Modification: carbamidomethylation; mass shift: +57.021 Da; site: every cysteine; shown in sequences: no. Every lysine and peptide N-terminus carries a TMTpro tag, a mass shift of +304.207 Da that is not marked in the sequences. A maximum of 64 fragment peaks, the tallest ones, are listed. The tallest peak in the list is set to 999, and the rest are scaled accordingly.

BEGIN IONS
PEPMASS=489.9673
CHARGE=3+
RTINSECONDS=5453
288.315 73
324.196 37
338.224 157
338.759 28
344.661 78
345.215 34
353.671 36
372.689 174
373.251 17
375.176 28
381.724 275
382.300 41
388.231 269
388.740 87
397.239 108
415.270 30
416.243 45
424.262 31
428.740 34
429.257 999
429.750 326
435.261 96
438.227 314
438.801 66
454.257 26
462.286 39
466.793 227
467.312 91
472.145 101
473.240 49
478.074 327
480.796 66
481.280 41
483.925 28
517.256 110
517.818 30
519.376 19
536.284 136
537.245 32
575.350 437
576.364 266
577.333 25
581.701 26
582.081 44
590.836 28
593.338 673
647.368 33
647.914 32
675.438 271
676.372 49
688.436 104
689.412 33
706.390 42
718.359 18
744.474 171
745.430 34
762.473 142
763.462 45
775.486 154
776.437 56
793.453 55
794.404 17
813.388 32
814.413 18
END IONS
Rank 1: ITGVSLGTFLR
Assignment confidence: confident, 99%
Modifications: only the fixed ones
Chemical formula: C61[13C]7H115N15[15N]2O18
Monoisotopic mass: 1466.8782 Da
Precursor error: +1.3 ppm
Protein's organism: Streptomyces formicae
Measured neutral mass: 1466.880 Da
Residues the ladder does not order: I1-G3, G7-T8, F9-R11
Identified fragments:
| m/z | ion |
|---|---|
| 345.22 | y_6-17^2 |
| 388.23 | y_7-18^2 |
| 397.24 | y_7^2 |
| 435.26 | y_3 |
| 575.35 | y_5-18 |
| 576.36 | b_3 |
| 593.34 | y_5 |
| 675.44 | b_4 |
| 688.44 | y_6-18 |
| 689.41 | y_6-17 |
| 744.47 | b_5-18 |
| 762.47 | b_5 |
| 776.44 | y_7-17 |
| 793.45 | y_7 |

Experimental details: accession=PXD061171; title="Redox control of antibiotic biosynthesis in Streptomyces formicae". organism=Streptomyces formicae. Recorded for this sample: material: whole-cell biomass; medium: SFM agar; time: 5 days growth. The enzyme used for digestion was trypsin. Instrument = Orbitrap Eclipse; fragmentation = CID.